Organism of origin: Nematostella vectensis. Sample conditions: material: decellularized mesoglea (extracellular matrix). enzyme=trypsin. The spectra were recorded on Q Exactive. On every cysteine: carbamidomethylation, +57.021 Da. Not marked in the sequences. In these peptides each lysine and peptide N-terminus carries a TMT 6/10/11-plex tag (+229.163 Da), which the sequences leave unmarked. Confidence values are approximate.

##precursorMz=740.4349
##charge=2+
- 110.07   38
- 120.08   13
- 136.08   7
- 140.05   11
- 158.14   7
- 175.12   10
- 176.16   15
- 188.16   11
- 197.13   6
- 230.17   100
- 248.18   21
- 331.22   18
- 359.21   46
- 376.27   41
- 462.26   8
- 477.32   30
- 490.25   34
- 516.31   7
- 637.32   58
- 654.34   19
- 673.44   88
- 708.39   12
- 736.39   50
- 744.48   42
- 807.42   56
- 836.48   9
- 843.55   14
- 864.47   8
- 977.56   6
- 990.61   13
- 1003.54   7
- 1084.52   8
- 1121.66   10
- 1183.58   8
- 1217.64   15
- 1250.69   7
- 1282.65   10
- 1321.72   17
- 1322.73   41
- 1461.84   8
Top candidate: EMFVAPVTK (prob. 0.99)
PTMs: only the fixed ones | Precursor error: -1.4 ppm | Share of listed intensity explained: 70% | Bonds covered: 7 of 8 | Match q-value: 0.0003 | From protein: Pancreatic Triacylglyceride Lipase-like protein 2 (pancreatic lipase 2, A0A1T4JH26) | Position in protein: 371-379 | Species: Nematostella vectensis
Peak annotations:
F immonium 120.08
int PV 197.13
intact tag 230.17
a1 331.22
b1 359.21
y1 376.27
a2 462.26
y2 477.32
b2 490.25
b3 637.32
y4 673.44
a4 708.39
b4 736.39
y5 744.48
b5 807.42
y6 843.55
y7 990.61
b7 1003.54
y8 1121.66